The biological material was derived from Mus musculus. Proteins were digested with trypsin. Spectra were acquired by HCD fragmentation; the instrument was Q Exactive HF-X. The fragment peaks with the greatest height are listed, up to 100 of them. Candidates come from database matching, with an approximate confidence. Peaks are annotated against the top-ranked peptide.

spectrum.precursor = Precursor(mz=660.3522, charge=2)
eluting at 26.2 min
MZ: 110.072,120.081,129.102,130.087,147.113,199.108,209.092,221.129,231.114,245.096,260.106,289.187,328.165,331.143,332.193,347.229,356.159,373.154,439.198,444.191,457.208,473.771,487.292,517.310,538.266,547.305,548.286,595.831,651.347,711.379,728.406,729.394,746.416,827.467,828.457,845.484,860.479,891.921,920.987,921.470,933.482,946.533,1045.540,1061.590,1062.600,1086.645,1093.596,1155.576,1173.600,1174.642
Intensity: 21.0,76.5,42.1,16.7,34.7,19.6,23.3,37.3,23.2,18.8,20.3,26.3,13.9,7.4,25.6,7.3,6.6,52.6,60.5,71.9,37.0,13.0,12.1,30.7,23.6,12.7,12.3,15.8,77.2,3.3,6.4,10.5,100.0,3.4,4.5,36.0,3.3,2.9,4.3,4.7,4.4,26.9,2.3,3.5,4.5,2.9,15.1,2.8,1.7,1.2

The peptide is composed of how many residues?
Number of residues: 12.

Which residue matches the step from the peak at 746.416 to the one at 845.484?
gap=99.068; residue=valine (V); residue mass=99.068

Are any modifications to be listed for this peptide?
No modification to report.

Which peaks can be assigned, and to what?
y1+ +K 147.113
y3+ +GQ 332.193
y5+ +GK 517.310
y7+ +TQ 746.416
y8+ +V 845.484
y9+ +T 946.533
y9++ 473.771
y10+ +F 1093.596
y10++ 547.305
y11++ +P 595.831
b10+ 1045.540
b11+ +Q 1173.600
y1-H2O+ 129.102
y1-NH3+ 130.087
y7-H2O+ 728.406
y7-NH3+ 729.394
y8-H2O+ 827.467
y8-NH3+ 828.457
b2-H2O+ 209.092
b3-H2O+ 356.159
b4-H2O+ 457.208
b11-H2O+ 1155.576
a2+ 199.108
p-H2O++ 651.347
imm F 120.081

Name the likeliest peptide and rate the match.
1. EPFTVTQGKGQK 99%